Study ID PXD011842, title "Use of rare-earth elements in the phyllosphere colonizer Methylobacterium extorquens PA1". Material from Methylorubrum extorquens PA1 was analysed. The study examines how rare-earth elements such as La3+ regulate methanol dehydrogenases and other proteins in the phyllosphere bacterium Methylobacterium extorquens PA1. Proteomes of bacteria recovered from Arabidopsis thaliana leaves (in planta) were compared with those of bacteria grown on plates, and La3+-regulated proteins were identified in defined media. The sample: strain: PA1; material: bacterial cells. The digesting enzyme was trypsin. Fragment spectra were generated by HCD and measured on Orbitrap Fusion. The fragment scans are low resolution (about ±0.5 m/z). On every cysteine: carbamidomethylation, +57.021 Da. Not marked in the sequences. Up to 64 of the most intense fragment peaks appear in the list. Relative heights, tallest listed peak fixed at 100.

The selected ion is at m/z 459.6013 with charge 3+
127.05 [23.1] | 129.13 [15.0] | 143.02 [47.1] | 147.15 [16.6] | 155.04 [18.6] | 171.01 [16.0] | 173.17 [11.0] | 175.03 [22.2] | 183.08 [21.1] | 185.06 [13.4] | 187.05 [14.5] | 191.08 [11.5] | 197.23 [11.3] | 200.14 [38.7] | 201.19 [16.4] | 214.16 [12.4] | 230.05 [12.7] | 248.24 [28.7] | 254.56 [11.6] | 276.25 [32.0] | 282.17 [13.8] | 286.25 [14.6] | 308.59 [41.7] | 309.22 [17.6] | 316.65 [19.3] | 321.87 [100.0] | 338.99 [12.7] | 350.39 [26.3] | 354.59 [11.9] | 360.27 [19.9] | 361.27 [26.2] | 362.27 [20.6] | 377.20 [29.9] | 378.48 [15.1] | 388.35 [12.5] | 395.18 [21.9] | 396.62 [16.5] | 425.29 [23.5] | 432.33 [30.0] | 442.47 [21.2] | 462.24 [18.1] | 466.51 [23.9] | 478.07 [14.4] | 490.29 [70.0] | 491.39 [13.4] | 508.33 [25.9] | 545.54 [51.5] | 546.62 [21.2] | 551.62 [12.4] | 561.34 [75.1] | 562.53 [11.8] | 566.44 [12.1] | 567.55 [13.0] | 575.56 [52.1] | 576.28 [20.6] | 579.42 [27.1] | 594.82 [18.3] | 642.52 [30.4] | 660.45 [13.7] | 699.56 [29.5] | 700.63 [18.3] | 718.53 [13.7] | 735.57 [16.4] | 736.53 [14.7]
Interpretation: EQHLAVGPLALTK
Confidence: 99%
PTMs: none
Formula: C62H105N17O18
Mass error: -0.2 ppm
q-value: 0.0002
Observed mass: 1375.782 Da
Residues whose order the peaks leave open: E1-H3
Peaks accounted for: 129.13 [y1-H2O+] | 147.15 [y1+] | 248.24 [y2+] | 321.87 [y6++] | 350.39 [y7++] | 361.27 [y3+] | 377.20 [b3-H2O+] | 395.18 [b3+] | 432.33 [y4+] | 490.29 [b4-H2O+] | 491.39 [b4-H2O+ iso1] | 508.33 [b4+] | 545.54 [y5+] | 546.62 [y5+ iso1] | 561.34 [b5-H2O+] | 562.53 [b5-H2O+ iso1] | 579.42 [b5+] | 642.52 [y6+] | 660.45 [b6-H2O+] | 699.56 [y7+]